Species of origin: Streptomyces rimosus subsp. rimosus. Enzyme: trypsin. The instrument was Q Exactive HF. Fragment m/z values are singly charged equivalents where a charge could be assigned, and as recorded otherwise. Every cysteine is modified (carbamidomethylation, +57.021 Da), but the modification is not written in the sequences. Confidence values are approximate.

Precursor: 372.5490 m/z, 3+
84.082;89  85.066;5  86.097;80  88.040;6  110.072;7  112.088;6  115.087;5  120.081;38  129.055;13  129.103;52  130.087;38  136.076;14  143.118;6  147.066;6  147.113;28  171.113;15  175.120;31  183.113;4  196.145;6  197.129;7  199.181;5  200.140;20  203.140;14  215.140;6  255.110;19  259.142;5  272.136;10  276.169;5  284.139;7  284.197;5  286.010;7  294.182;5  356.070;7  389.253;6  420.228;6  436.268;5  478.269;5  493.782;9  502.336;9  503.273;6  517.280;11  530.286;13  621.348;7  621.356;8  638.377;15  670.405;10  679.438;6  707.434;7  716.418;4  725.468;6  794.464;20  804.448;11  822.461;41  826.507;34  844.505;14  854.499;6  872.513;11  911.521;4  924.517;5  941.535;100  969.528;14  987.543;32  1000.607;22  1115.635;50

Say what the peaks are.
m/z 84.082: immonium K-NH3
m/z 86.097: immonium L/I
m/z 88.040: a1
m/z 112.088: immonium R-NH3
m/z 120.081: immonium F
m/z 129.103: y1-H2O
m/z 130.087: y1-NH3
m/z 147.113: y1
m/z 255.110: b2-NH3
m/z 272.136: b2
m/z 276.169: y2-H2O
m/z 294.182: y2
m/z 478.269: y4
m/z 621.348: b5-NH3
m/z 638.377: b5
m/z 794.464: a7
m/z 804.448: b7-H2O
m/z 822.461: b7
m/z 844.505: y7
m/z 941.535: a8
m/z 969.528: b8
m/z 1000.607: y8
m/z 1115.635: precursor

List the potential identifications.
DRPLRPSFK [99%]